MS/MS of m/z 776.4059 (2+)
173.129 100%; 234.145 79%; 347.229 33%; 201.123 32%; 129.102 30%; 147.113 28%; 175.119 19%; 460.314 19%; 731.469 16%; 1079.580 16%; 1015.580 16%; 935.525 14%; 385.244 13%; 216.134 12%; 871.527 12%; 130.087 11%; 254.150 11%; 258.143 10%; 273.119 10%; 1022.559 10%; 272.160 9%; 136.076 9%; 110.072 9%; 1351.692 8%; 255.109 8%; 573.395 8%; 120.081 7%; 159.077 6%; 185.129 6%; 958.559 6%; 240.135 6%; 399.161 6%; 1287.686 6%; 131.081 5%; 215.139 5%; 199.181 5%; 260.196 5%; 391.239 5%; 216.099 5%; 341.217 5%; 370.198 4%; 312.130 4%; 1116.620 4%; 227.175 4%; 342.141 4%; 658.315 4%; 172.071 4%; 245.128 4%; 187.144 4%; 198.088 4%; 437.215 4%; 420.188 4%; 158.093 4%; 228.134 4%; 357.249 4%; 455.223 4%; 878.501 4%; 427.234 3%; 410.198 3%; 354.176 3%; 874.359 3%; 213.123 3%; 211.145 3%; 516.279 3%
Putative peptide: SLGGGTGSGM(ox)GTLLLSK 0.50; else SLGGGTGSGM(ox)GTLLISK 0.50
I/L variants: identical fragment masses.
Labelled peaks (best match):
173.129 100% <a2>; 234.145 79% <y2>; 347.229 33% <y3>; 201.123 32% <b2>; 129.102 30% <y1-H2O>; 147.113 28% <y1>; 175.119 19% <none>; 460.314 19% <y4>; 731.469 16% <y7>; 1079.580 16% <y11>; 1015.580 16% <y11-CH4SO>; 935.525 14% <y9>; 385.244 13% <internal GTLL>; 216.134 12% <y2-H2O>; 871.527 12% <y9-CH4SO>; 130.087 11% <y1-NH3>; 254.150 11% <internal GTL-H2O>; 258.143 10% <b3>; 273.119 10% <internal GGGT>; 1022.559 10% <y10>; 272.160 9% <internal GTL>; 136.076 9% <none>; 110.072 9% <none>; 1351.692 8% <y15>; 255.109 8% <none>; 573.395 8% <y5>; 120.081 7% <none>; 159.077 6% <internal GT>; 185.129 6% <none>; 958.559 6% <y10-CH4SO>; 240.135 6% <b3-H2O>; 399.161 6% <none>; 1287.686 6% <y15-CH4SO>; 131.081 5% <internal GT-CO>; 215.139 5% <internal TL>; 199.181 5% <internal LL-CO>; 260.196 5% <none>; 391.239 5% <none>; 216.099 5% <internal GGT>; 341.217 5% <none>; 370.198 4% <none>; 312.130 4% <none>; 1116.620 4% <y12-CH4SO>; 227.175 4% <internal LL>; 342.141 4% <none>; 658.315 4% <none>; 172.071 4% <internal GGG>; 245.128 4% <none>; 187.144 4% <internal TL-CO>; 198.088 4% <internal GGT-H2O>; 437.215 4% <none>; 420.188 4% <none>; 158.093 4% <none>; 228.134 4% <internal LGG>; 357.249 4% <none>; 455.223 4% <b6-H2O>; 878.501 4% <y8>; 427.234 3% <none>; 410.198 3% <none>; 354.176 3% <b5-H2O>; 874.359 3% <none>; 213.123 3% <none>; 211.145 3% <none>; 516.279 3% <none>

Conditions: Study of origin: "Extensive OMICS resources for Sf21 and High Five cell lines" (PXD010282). The study's record names Spodoptera frugiperda and Trichoplusia ni. Digested with trypsin. Note that fragments of known charge are reported as if singly charged.